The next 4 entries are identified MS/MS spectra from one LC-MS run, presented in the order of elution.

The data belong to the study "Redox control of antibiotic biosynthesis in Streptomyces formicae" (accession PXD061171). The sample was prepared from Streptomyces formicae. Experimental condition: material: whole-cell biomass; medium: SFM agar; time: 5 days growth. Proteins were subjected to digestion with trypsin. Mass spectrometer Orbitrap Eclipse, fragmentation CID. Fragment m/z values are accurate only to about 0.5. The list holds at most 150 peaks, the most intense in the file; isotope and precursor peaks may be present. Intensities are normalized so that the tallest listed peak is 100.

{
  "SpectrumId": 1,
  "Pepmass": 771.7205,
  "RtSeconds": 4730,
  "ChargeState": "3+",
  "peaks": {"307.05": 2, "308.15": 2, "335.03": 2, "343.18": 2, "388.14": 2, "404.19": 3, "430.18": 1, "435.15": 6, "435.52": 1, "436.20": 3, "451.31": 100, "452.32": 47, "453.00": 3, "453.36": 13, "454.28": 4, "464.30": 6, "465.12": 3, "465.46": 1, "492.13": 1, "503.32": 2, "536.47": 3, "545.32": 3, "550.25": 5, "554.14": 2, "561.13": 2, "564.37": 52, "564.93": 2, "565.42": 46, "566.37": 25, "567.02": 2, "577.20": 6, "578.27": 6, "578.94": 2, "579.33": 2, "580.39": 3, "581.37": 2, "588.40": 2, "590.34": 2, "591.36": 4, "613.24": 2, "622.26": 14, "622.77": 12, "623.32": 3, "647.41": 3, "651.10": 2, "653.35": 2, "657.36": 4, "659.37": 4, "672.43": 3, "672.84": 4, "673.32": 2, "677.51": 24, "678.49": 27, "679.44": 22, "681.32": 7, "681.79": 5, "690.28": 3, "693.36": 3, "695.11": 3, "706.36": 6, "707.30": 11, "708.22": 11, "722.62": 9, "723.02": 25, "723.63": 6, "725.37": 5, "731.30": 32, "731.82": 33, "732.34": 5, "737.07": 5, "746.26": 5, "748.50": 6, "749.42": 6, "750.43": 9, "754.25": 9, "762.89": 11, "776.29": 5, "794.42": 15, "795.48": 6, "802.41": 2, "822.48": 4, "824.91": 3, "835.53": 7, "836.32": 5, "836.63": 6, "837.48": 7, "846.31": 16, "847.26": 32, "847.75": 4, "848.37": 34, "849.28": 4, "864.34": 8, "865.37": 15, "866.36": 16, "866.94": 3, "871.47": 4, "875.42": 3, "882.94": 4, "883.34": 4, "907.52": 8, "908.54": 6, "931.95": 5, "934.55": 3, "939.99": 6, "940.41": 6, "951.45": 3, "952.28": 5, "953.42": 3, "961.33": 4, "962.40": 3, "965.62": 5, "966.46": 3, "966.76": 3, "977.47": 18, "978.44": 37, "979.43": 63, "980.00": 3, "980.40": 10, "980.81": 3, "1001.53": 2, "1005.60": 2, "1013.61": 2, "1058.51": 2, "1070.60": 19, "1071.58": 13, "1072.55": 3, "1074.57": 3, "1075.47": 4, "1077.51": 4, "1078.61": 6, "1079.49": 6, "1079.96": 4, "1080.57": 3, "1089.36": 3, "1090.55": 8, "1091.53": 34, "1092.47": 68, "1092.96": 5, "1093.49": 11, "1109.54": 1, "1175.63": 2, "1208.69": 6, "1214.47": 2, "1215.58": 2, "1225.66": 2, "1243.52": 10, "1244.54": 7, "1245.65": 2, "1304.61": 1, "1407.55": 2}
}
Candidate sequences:
- (+304.21)-TALGFLYPGHSAEDDYPR - 0.90
Precursor mass error: -0.1 ppm; From protein: Decarboxylase (KY5_2967c, A0A291Q925); Residues whose order the peaks leave open: T1-G4, F5-L6, P8-G9, H10-S11, A12-D14, Y16-R18
Matched peaks:
435.15 → y3
550.25 → y4
622.26 → y11++
647.41 → b4
794.42 → y6 or b5
848.37 → y7-NH3
849.28 → y7-NH3 isotope
865.37 → y7
907.52 → b6
908.54 → b6 isotope
1070.60 → b7
1071.58 → b7 isotope
1089.36 → y9
1243.52 → y11
1244.54 → y11 isotope

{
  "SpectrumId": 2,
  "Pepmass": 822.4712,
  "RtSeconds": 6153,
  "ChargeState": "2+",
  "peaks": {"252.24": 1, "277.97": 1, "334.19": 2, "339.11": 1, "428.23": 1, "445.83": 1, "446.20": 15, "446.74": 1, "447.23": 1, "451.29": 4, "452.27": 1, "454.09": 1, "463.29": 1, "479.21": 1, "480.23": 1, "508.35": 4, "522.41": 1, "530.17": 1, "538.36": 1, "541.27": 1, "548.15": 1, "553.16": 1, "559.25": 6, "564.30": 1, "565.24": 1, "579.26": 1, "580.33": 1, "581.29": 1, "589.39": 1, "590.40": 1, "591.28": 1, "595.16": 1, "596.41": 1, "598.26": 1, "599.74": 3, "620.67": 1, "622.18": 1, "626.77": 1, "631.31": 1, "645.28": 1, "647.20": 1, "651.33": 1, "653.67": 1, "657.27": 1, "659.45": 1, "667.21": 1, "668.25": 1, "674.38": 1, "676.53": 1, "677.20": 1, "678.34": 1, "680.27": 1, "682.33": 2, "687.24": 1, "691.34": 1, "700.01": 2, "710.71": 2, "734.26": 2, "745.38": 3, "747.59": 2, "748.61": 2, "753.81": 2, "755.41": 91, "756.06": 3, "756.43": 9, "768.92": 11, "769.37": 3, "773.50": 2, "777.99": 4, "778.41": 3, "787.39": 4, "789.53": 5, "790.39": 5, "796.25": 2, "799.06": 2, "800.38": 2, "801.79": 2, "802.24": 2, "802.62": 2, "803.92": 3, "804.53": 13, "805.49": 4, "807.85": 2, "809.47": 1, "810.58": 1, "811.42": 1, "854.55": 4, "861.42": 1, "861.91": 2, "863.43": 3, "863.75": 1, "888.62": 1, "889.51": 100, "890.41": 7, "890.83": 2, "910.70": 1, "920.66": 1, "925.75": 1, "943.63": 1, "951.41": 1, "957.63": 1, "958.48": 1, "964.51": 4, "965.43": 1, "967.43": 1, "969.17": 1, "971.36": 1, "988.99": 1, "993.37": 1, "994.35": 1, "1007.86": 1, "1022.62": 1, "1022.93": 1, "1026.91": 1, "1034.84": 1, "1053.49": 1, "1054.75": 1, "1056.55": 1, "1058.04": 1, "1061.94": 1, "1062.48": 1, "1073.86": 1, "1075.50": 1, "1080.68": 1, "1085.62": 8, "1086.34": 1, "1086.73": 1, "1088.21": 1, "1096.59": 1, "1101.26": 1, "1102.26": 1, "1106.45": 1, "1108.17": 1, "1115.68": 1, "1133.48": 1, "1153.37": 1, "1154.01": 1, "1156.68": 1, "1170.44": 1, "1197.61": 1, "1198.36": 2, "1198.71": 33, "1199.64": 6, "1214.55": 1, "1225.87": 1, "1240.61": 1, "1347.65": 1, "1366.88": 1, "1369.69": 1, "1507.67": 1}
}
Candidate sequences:
- (+304.21)-WDALVPVLPATSA - 0.90
Precursor mass error: +1.4 ppm; From protein: Secreted protein (KY5_3949, A0A291QBU8); Residues whose order the peaks leave open: W1-L4, P6-V7, P9-A13
Matched peaks:
446.20 → y5
559.25 → y6
755.41 → y8
790.39 → b4
854.55 → y9
889.51 → b5
890.41 → b5 isotope
1085.62 → b7
1198.71 → b8
1199.64 → b8 isotope

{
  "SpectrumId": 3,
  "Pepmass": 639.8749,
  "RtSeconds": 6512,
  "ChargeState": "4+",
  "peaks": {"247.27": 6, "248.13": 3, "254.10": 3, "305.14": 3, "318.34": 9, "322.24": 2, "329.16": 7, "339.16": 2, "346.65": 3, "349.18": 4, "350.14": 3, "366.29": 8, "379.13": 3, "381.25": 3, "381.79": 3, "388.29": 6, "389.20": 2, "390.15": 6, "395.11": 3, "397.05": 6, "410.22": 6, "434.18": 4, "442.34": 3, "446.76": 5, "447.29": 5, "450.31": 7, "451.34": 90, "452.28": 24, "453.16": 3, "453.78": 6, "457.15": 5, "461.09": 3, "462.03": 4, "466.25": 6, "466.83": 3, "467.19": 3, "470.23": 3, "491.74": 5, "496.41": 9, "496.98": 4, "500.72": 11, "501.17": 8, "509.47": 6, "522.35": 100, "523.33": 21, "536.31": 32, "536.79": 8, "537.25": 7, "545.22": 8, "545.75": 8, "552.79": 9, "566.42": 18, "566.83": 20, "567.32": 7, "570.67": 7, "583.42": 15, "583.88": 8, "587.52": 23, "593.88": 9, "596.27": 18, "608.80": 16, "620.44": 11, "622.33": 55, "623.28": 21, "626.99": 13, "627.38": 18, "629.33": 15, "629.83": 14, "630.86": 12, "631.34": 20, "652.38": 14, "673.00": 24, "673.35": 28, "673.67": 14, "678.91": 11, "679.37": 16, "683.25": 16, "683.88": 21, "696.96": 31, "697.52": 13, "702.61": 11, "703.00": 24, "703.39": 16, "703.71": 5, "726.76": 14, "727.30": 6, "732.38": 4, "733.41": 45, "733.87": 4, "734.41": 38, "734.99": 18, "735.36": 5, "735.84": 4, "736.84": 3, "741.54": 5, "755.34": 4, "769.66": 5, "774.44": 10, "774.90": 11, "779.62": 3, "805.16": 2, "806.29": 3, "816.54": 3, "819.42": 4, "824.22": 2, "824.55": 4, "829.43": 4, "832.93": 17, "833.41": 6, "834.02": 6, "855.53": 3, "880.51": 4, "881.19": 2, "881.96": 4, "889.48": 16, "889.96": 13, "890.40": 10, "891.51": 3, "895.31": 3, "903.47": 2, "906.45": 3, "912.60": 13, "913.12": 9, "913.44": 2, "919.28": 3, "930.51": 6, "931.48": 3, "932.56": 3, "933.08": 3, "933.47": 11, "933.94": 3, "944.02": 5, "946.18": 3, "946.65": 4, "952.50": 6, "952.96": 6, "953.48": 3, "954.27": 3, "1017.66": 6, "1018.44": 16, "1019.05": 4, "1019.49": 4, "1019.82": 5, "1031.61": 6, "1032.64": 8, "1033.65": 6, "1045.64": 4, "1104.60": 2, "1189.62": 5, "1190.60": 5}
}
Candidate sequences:
- (+304.21)-DAELPTSAYLSLVLSGIAK(+304.21) - 0.99
Precursor mass error: -0.1 ppm; From protein: Aminopeptidase N (KY5_2782, A0A291Q7N3); Residues whose order the peaks leave open: D1-E3, P5-S7, A8-Y9
Matched peaks:
318.34 → y3++
451.34 → y1
452.28 → y1 isotope
496.41 → y7++
522.35 → y2
523.33 → y2 isotope
596.27 → y9++
620.44 → b3
626.99 → b9++
683.25 → b10++
726.76 → b11++
733.41 → b4
774.44 → b12-H2O++
779.62 → y5
832.93 → b13++
889.48 → b14++
912.60 → y15++
933.47 → b15++
1018.44 → b7

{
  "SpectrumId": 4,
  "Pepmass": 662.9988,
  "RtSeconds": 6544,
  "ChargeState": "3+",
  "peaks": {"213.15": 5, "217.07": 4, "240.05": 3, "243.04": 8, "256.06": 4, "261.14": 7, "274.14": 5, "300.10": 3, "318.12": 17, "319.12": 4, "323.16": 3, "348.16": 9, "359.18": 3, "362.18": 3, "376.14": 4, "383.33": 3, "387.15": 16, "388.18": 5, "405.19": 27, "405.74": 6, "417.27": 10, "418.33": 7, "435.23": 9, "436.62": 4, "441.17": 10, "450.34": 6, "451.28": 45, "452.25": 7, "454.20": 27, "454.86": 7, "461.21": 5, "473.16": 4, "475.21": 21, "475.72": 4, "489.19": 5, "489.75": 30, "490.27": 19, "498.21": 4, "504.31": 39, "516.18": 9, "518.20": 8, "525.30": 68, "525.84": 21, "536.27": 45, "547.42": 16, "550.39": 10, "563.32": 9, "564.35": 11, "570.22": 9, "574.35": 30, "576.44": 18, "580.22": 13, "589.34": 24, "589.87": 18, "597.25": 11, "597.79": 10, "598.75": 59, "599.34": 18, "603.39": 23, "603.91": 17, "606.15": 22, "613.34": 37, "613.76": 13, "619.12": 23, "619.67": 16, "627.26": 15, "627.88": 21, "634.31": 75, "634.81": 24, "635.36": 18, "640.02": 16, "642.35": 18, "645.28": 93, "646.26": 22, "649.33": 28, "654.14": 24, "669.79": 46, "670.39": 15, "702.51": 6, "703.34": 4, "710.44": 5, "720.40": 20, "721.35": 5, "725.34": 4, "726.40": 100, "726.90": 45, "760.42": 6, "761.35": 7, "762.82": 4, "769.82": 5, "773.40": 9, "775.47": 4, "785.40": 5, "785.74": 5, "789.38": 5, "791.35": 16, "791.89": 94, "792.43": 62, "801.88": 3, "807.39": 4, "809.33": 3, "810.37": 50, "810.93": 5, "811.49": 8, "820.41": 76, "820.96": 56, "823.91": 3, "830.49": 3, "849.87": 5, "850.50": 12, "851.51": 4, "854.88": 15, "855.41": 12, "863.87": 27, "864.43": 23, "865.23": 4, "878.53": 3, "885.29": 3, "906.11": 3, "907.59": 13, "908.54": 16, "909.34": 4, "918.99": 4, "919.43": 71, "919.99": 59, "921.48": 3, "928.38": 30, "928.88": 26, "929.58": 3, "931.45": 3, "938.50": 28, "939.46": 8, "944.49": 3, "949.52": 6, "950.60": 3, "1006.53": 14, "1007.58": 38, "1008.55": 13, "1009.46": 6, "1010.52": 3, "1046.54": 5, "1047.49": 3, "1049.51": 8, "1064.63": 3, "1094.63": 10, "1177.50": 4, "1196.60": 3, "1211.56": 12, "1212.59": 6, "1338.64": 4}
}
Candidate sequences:
- (+304.21)-GFDADPAAFAALMGSEL - 0.90
Precursor mass error: +0.8 ppm; From protein: TerD domain-containing protein (KY5_5934c, A0A291QH69); Residues whose order the peaks leave open: F2-D5
Matched peaks:
261.14 → y2
348.16 → y3
362.18 → b1
405.19 → y4
518.20 → y5-H2O
525.30 → b8++
536.27 → y5
598.75 → b9++
634.31 → b10++
649.33 → y6
669.79 → b11++
720.40 → y7
721.35 → y7 isotope
726.40 → b12++
791.35 → y8
791.89 → b13++
810.37 → b5
820.41 → b14++
863.87 → b15++
907.59 → b6
919.43 → b16-H2O++
928.38 → b16++
938.50 → y9
939.46 → y9 isotope
1049.51 → b8
1196.60 → b9
1338.64 → b11